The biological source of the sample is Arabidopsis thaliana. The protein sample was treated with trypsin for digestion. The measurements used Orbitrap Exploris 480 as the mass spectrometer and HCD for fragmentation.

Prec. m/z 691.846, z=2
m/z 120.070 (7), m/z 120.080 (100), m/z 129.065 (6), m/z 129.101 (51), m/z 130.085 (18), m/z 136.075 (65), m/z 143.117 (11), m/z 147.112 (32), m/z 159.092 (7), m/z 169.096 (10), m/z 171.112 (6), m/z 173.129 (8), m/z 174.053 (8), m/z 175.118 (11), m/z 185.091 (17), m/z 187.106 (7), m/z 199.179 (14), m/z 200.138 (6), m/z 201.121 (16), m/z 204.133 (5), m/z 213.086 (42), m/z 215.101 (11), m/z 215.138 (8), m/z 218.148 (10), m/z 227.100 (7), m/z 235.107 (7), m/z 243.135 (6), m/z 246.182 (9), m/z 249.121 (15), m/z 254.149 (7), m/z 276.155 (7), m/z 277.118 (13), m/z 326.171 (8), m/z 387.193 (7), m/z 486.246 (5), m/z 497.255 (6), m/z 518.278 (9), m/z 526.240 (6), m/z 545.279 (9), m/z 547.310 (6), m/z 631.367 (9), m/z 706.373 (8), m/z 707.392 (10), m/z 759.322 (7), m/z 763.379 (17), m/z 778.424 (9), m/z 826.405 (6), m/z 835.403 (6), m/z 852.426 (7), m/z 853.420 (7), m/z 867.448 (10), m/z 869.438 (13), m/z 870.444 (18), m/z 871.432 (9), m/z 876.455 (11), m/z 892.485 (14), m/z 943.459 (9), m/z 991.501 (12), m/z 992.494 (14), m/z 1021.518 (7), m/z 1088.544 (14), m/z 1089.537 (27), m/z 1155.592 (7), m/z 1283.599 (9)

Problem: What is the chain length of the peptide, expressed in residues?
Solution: It contains 11 residues.

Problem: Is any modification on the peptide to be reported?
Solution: No, none.

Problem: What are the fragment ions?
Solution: 120.080 -> imm. F; 129.101 -> y1-H2O; 130.085 -> y1-NH3; 147.112 -> y1; 187.106 -> a2; 215.101 -> b2; 276.155 -> y2; 387.193 -> y3-H2O; 518.278 -> y4; 631.367 -> y5; 778.424 -> y6; 892.485 -> y7; 1021.518 -> y8; 1089.537 -> b9-H2O; 1283.599 -> y10

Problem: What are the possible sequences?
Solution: VDFENFLLEEK 0.99
Apparently also in the isolation window: KFETLSYLPDLTDSELAK (3+), giving 218.148 -> y2; 547.310 -> y5; 706.373 -> b6; 763.379 -> y7; 869.438 -> b7; 1088.544 -> y10